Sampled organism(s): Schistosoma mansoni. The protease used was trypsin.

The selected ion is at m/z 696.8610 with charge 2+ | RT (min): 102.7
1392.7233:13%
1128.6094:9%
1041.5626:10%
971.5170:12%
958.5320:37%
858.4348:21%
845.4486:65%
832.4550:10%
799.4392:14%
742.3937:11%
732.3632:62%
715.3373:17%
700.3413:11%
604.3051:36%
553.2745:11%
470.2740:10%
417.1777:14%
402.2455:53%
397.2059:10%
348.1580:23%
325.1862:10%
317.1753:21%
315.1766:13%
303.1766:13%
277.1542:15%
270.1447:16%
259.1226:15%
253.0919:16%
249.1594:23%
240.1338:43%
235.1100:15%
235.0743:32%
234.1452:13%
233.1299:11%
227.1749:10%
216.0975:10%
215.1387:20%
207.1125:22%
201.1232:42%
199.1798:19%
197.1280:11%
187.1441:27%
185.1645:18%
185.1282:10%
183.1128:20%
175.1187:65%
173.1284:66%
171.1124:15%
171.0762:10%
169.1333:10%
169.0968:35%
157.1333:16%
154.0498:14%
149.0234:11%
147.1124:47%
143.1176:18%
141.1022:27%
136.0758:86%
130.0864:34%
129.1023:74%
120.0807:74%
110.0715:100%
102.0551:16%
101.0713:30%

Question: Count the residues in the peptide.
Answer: 13 residues in total.

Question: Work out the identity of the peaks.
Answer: y1 = 175.1187, y3 = 303.1766, y4 = 402.2455, y6 = 604.3051, y7 = 732.3632, y8 = 845.4486, y9 = 958.5320, b2 = 201.1232, y7-NH3 = 715.3373, y10-CH4SO = 1041.5626, b2-H2O = 183.1128, b3-H2O = 270.1447, b4-H2O = 417.1777, b8-H2O = 858.4348, a2 = 173.1284, precursor = 1392.7233, int. LSM[Oxidation] = 348.1580, immonium Q = 101.0713

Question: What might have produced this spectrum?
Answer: SLSM[Oxidation]LLQSDVGAR (secure)

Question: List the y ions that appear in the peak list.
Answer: y1, y3, y4, y6, y7, y8 and y9.